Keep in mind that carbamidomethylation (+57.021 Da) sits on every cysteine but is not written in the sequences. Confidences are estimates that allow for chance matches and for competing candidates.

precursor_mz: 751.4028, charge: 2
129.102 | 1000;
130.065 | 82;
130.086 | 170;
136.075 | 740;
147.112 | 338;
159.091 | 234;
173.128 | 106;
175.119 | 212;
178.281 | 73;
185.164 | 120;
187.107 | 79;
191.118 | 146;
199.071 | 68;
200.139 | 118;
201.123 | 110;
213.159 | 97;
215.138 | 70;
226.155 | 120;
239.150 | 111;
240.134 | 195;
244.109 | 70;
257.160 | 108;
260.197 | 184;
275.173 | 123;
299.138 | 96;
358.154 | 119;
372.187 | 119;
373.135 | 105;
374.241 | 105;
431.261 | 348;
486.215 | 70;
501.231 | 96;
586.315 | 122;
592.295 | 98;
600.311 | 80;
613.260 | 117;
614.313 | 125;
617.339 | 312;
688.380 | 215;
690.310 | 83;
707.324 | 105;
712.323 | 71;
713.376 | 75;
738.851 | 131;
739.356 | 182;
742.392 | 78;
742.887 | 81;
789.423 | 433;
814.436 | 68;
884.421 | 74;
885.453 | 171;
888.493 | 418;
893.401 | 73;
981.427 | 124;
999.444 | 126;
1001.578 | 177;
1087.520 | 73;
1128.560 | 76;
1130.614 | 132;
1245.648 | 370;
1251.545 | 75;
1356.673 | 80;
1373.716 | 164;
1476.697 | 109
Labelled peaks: 129.102 is y1-H2O, 130.086 is y1-NH3, 147.112 is y1, 159.091 is immonium W, 173.128 is internal VT-CO, 185.164 is internal IV-CO, 201.123 is internal VT, 213.159 is internal IV, 239.150 is b2-H2O, 240.134 is b2-NH3, 244.109 is internal WG, 257.160 is b2, 260.197 is y2, 372.187 is b3, 373.135 is internal QDE, 374.241 is y3, 431.261 is y4, 501.231 is b4, 586.315 is a5, 600.311 is y5-NH3, 614.313 is b5, 617.339 is y5, 688.380 is y6, 713.376 is b6, 742.392 is p-H2O++, 742.887 is p-NH3++, 789.423 is y7, 814.436 is b7, 888.493 is y8, 1001.578 is y9, 1128.560 is b10, 1130.614 is y10, 1245.648 is y11, 1356.673 is y12-NH3, 1373.716 is y12
Likeliest peptide: KQDEIVTAWGNLK (0.99)
Molecular formula: C67H108N18O21
Theoretical neutral mass: 1500.7936 Da
Precursor mass error: -1.7 ppm
Intensity explained: 64%
Cleavage: one end was not made by the enzyme
Residues the ladder does not order: none

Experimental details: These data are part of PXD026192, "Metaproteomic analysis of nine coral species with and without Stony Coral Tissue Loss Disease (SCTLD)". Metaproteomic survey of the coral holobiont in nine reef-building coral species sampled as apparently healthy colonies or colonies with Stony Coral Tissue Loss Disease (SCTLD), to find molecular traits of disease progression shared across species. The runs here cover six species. The digest was prepared with trypsin. Instrument of acquisition: Orbitrap Fusion Lumos.